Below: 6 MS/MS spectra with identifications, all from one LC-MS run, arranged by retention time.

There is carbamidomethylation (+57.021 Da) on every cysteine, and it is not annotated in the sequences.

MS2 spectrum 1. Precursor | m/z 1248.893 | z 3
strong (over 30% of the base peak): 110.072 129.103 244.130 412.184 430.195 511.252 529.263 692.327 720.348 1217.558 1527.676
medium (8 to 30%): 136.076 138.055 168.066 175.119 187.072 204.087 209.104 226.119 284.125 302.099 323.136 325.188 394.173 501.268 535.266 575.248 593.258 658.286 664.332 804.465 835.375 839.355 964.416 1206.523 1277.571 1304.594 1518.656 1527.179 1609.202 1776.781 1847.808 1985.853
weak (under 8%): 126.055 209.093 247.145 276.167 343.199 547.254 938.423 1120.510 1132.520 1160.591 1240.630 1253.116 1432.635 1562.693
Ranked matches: {"ADDKVYPGEQYTYVMHASQEQSPGVEDANCVTR": "firm, 99%"}
Modified residues: only the fixed ones
Theoretical neutral mass: 3743.6468 Da
Protein's organism: Equus caballus
Stretches of unproven order: A1-D2, P7-H16, S18-Q21, G24-V25, A28-N29, C30-V31
Explained peaks: 110.072 is Imm-H, 136.076 is Imm-Y, 175.119 is y1, 187.072 is b2, 209.104 is int. HA, 244.130 is int. DK, 276.167 is y2, 284.125 is int. PGE, 302.099 is b3, 343.199 is int. DKV, 412.184 is b4-H2O, 430.195 is b4, 501.268 is a5, 511.252 is b5-H2O, 529.263 is b5, 535.266 is y4, 575.248 is int. PGEQY, 664.332 is a6, 692.327 is b6, 720.348 is y6, 835.375 is y7, 964.416 is y8, 1120.510 is y10, 1217.558 is y11, 1304.594 is y12, 1518.656 is y27-NH3++, 1527.179 is y27++, 1527.676 is y27++ isotope, 1776.781 is y16, 1847.808 is y17

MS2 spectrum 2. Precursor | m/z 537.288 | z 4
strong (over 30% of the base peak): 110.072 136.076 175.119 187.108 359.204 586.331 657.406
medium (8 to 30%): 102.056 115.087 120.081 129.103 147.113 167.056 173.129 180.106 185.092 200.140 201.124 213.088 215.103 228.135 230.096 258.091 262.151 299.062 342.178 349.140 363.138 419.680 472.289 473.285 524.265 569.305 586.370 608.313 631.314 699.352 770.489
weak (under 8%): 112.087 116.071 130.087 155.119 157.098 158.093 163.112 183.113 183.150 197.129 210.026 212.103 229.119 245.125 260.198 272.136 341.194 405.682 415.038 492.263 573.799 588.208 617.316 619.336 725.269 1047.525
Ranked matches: {"DVPNHKDLNLDVSINLPSR": "good, 90%"}
Modified residues: none
Theoretical neutral mass: 2145.1178 Da
Protein's organism: Equus caballus
Stretches of unproven order: D1-V2, P3-L10, V12-I14
Explained peaks: 110.072 is Imm-H, 112.087 is Imm-R-NH3, 157.098 is int. PS-CO, 158.093 is y1-NH3, 173.129 is int. SI-CO, 175.119 is y1, 180.106 is y3++, 183.113 is int. SI-H2O, 185.092 is int. PS, 187.108 is a2, 197.129 is int. VP, 201.124 is int. SI, 212.103 is int. PN, 215.103 is b2, 228.135 is y4-NH3++, 229.119 is int. DL, 245.125 is y2-NH3, 262.151 is y2, 341.194 is y3-H2O, 342.178 is y3-NH3, 359.204 is y3, 472.289 is y4, 492.263 is y9-NH3++, 569.305 is y5-NH3, 573.799 is b10++, 586.331 is y5, 631.314 is b11++
Probable second peptide in the scan: LPCSENHLALALNR (3+), giving 473.285 is y4, 586.370 is y5, 657.406 is y6, 770.489 is y7

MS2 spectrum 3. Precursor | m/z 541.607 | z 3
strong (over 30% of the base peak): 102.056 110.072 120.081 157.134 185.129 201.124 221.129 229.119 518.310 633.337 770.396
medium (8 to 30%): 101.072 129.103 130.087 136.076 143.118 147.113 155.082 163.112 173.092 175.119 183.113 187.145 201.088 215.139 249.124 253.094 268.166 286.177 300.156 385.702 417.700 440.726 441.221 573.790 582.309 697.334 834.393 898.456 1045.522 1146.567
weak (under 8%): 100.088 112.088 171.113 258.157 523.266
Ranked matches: {"VEALTFQHDFLM[+15.9949]R": "firm, 99%"}
Modified residues: oxidation on M12
Theoretical neutral mass: 1621.7923 Da
Protein's organism: Equus caballus
Stretches of unproven order: V1-E2, L4-Q7, F10-M12
Explained peaks: 101.072 is Imm-Q, 102.056 is Imm-E, 110.072 is Imm-H, 112.088 is Imm-R-NH3, 120.081 is Imm-F, 175.119 is y1, 201.124 is a2, 229.119 is b2, 258.157 is y2-CH4SO, 268.166 is int. ALT-H2O, 286.177 is int. ALT, 300.156 is b3, 385.702 is y6-CH4SO++, 417.700 is y6++, 518.310 is y4-CH4SO, 582.309 is y4, 633.337 is y5-CH4SO, 697.334 is y5, 770.396 is y6-CH4SO, 834.393 is y6, 898.456 is y7-CH4SO, 1045.522 is y8-CH4SO, 1146.567 is y9-CH4SO

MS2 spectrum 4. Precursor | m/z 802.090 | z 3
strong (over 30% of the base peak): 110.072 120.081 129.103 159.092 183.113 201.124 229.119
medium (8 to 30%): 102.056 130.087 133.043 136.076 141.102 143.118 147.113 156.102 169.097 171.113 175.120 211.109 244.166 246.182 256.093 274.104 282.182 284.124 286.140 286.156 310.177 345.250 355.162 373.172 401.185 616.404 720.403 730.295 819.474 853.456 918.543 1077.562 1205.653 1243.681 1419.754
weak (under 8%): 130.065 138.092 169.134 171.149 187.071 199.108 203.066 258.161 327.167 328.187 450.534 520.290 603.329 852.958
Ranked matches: {"EVVADSVWVDVKDSCVGTLVVK": "good, 90%"}
Modified residues: only the fixed ones
Theoretical neutral mass: 2403.2356 Da
Protein's organism: Equus caballus
Stretches of unproven order: E1-V2, A4-V7, W8-V9, D10-V11, D13-V16, G17-L19
Explained peaks: 102.056 is a1, 129.103 is y1-H2O, 130.087 is y1-NH3, 133.043 is Imm-C(cam), 143.118 is int. VA-CO, 147.113 is y1, 159.092 is Imm-W, 171.113 is int. VA, 187.071 is int. AD, 201.124 is a2, 203.066 is int. DS, 211.109 is b2-H2O, 229.119 is b2, 246.182 is y2, 256.093 is int. ADS-H2O, 258.161 is int. VW-CO, 274.104 is int. ADS, 286.140 is int. VAD, 286.156 is int. VW, 310.177 is b3-H2O, 328.187 is b3, 345.250 is y3, 373.172 is int. VADS, 401.185 is int. WVD, 603.329 is y11++, 616.404 is y6, 852.958 is y15++, 853.456 is y15++ isotope, 1077.562 is y10, 1205.653 is y11, 1419.754 is y13

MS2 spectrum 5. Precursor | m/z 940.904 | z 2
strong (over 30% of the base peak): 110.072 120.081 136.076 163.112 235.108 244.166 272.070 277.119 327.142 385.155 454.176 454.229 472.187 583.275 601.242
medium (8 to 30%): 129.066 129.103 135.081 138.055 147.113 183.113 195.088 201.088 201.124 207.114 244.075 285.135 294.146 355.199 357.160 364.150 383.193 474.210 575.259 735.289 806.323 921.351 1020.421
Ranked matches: {"[-17.0265]-QCLSFELVDACTFHGN": "firm, 99%"}
Modified residues: cyclisation to pyroglutamate on the N-terminus
Theoretical neutral mass: 1879.7869 Da
Protein's organism: Equus caballus
Stretches of unproven order: Q1-C2, F5-L7, H14-N16
Explained peaks: 110.072 is Imm-H, 120.081 is Imm-F, 183.113 is int. LS-H2O, 195.088 is int. HG, 201.124 is int. LS, 207.114 is int. SF-CO, 235.108 is int. SF, 244.075 is a2, 272.070 is b2, 277.119 is int. FE, 285.135 is int. FH, 327.142 is y3, 357.160 is a3, 364.150 is int. SFE, 385.155 is b3, 454.176 is b4-H2O, 472.187 is b4, 474.210 is y4, 575.259 is y5, 601.242 is b5-H2O, 735.289 is y6, 806.323 is y7, 921.351 is y8, 1020.421 is y9

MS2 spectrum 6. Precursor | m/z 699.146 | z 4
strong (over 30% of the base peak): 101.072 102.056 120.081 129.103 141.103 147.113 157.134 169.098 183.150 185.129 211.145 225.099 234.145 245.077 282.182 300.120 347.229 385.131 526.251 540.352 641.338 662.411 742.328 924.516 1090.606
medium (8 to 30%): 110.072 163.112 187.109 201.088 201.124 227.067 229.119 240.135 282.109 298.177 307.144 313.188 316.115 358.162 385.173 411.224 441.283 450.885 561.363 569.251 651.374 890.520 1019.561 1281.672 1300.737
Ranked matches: {"LAQKVPTADLEDVLPLAEDITTILSK": "firm, 99%"}
Modified residues: none
Theoretical neutral mass: 2792.5423 Da
Protein's organism: Equus caballus
Stretches of unproven order: L1-A2, P6-D9, L10-D12, V13-L14, P15-L16, D19-I20, T22-I23
Explained peaks: 101.072 is Imm-Q, 102.056 is Imm-E, 129.103 is y1-H2O, 147.113 is y1, 157.134 is a2, 185.129 is b2, 234.145 is y2, 282.182 is int. PLA, 298.177 is int. VPT, 313.188 is b3, 316.115 is int. AED, 347.229 is y3, 358.162 is int. DLE, 385.173 is int. PTAD, 411.224 is int. PLAE, 441.283 is b4, 526.251 is int. PLAED, 540.352 is b5, 561.363 is y5, 641.338 is b12++, 662.411 is y6, 890.520 is y8, 924.516 is b9, 1019.561 is y9, 1090.606 is y10, 1281.672 is b12, 1300.737 is y12

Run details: The sample is from Equus caballus. Synovial fluid from horses with varying osteoarthritis severity was analysed by label-free proteomics, both native and after ProteoMiner depletion. The study aims to find protein markers that stratify osteoarthritis severity. Sample details: material: synovial fluid; extract: native (no depletion). The digest was prepared with trypsin. The instrument used was Q Exactive.